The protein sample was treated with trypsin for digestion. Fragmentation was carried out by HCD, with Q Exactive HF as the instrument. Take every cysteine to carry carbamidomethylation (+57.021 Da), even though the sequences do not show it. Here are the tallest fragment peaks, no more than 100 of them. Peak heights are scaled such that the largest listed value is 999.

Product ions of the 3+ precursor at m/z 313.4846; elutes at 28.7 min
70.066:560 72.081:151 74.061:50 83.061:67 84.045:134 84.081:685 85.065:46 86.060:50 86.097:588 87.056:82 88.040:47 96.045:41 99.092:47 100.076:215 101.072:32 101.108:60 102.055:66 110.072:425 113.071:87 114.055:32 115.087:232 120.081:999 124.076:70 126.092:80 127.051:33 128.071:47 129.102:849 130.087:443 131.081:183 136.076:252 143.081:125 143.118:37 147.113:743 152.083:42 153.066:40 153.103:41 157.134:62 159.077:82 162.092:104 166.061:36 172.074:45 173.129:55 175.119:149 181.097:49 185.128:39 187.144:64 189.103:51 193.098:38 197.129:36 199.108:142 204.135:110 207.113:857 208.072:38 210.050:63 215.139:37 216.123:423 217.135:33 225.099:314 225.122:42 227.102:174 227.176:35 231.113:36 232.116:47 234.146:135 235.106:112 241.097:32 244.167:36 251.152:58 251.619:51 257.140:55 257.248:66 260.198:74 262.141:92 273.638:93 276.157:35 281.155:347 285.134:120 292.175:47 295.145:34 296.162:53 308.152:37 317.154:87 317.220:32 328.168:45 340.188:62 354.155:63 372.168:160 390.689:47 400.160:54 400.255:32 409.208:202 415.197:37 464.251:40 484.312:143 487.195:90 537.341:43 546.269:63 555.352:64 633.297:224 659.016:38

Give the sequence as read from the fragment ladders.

The precursor ion at m/z 313.4846 carries charge 3+, so its neutral mass is 937.432 Da.

y ions: C-terminus first, starting mass water plus a proton (19.018):
y1 147.113: +128.095 = K
y2 262.141: +115.028 = D
y3 409.208: +147.067 = F
y4 546.269: +137.061 = H
y5 633.297: +87.028 = S
Last y -> MH+ (whole peptide): 305.14 = a gap, not read here

Combined: [305.14 Da]SHFDK. These steps give only the mass of each gap.

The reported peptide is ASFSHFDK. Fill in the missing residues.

305.14: ASF, 305.138 by calculation
Total: 937.429 Da calculated, 937.432 Da from the precursor.

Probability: 99%
Peaks accounted for:
| m/z | ion |
|---|---|
| 147.113 | y1 |
| 74.061 | y1++ |
| 262.141 | y2 |
| 409.208 | y3 |
| 546.269 | y4 |
| 273.638 | y4++ |
| 633.297 | y5 |
| 317.154 | y5++ |
| 390.689 | y6++ |
| 159.077 | b2 |
| 129.102 | y1-H2O |
| 130.087 | y1-NH3 |
| 308.152 | y5-H2O++ |
| 131.081 | a2 |
| 354.155 | internal FSH-H2O |
| 372.168 | internal FSH |
| 400.160 | internal HFD |
| 487.195 | internal SHFD |
| 84.081 | imm(K-NH3) |
| 88.040 | imm(D) |
| 101.108 | imm(K) |
| 110.072 | imm(H) |
| 120.081 | imm(F) |